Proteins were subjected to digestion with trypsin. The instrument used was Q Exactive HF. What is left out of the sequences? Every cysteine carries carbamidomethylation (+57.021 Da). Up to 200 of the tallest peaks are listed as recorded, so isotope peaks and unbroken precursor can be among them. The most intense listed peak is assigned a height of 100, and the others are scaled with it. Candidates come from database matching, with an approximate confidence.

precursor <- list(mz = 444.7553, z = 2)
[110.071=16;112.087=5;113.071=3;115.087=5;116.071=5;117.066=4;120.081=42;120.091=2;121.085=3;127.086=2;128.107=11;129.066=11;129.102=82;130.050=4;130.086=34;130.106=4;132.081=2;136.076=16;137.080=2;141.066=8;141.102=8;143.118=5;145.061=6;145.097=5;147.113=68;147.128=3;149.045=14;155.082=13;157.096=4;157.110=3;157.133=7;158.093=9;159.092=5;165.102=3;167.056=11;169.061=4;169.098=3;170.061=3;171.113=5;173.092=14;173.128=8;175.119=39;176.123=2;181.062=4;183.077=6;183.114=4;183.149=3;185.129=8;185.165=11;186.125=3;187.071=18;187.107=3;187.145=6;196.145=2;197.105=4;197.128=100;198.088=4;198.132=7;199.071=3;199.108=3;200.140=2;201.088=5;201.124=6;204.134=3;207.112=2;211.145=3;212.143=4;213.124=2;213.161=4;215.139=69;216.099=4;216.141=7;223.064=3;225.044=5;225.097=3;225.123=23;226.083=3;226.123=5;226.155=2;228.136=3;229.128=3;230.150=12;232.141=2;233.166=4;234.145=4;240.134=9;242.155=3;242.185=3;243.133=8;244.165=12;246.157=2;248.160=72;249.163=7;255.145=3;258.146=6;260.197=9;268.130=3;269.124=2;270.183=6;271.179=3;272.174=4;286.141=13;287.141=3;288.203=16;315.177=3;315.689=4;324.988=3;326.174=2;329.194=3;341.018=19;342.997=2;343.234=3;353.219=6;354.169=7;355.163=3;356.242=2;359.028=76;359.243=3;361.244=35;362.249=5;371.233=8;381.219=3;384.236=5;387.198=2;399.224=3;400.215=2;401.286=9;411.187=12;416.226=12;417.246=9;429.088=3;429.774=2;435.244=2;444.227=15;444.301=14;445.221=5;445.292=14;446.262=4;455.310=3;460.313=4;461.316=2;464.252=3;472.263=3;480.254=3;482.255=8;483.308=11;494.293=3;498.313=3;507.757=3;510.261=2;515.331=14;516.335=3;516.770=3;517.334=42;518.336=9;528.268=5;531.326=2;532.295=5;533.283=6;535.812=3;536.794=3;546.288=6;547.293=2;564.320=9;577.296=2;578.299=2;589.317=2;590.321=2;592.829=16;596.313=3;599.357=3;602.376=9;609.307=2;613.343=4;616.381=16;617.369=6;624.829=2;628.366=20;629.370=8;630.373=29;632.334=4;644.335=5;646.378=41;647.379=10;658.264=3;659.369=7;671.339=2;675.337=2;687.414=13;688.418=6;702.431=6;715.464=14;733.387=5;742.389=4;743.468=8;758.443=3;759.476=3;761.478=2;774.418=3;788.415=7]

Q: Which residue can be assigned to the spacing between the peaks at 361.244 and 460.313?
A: A residue mass of 99.068, that of valine (V), matches the observed gap of 99.069.

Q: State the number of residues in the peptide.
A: A total of 8 residues.

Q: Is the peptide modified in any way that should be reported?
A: Modifications to report: none.

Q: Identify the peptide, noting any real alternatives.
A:
1) ELEGVITK (confidence 0.99)

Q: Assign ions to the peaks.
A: 129.102 [y1-H2O]; 248.160 [y2]; 215.139 [a2]; 147.113 [y1]; 517.334 [y5]; 646.378 [y6]; 361.244 [y3]; 130.086 [y1-NH3]; 225.123 [b2-H2O]; 628.366 [y6-H2O]; 286.141 [internal-EGV]; 230.150 [y2-H2O]; 411.187 [b4-H2O]; 647.379 [y6 13C]; 518.336 [y5 13C]; 629.370 [y6-H2O 13C]; 243.133 [b2]; 354.169 [b3-H2O]; 249.163 [y2 13C]; 216.141 [a2 13C]; 270.183 [internal-GVI]; 362.249 [y3 13C]; 528.268 [b5]; 460.313 [y4]; 130.106 [y1-H2O 13C]; 268.130 [internal-EGV-H2O]; 399.224 [internal-LEGV]; 315.177 [y6-NH3++]; 343.234 [y3-H2O]; 510.261 [b5-H2O]; 461.316 [y4 13C]

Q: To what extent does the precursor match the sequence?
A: Computed m/z 444.7555, giving -0.4 ppm error.

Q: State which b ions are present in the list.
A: b2 and b5.

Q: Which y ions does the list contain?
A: y1, y2, y3, y4, y5 and y6.